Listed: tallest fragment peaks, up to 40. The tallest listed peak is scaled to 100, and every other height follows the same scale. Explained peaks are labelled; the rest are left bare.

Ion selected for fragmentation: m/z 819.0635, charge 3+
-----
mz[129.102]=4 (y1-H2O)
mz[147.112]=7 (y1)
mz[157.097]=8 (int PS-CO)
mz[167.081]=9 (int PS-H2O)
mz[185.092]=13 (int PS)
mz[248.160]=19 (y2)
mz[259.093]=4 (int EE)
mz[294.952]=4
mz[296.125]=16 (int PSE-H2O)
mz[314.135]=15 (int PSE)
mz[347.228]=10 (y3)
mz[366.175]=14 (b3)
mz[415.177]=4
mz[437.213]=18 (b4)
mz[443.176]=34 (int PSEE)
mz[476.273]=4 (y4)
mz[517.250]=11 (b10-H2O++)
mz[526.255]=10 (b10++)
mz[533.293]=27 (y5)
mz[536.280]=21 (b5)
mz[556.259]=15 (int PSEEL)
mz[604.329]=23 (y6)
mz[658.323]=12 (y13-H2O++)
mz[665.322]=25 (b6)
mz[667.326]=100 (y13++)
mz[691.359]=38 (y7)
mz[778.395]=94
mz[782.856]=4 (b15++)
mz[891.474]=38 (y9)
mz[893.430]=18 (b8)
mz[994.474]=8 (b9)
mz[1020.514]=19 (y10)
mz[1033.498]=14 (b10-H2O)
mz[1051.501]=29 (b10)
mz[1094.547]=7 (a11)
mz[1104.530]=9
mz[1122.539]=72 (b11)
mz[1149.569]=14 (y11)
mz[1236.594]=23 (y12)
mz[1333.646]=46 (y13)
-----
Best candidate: VEHAVELDTGAPSEELSSAGEVTK
Conf.: 0.99
Cleavages seen: 19 of 23
Species: Homo sapiens
Neutral mass: 2454.169 Da
Residues whose order the peaks leave open: V1-H3, L7-D8, L16-S17

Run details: The analysed material came from Homo sapiens. The digestion used trypsin. Fragmentation: HCD.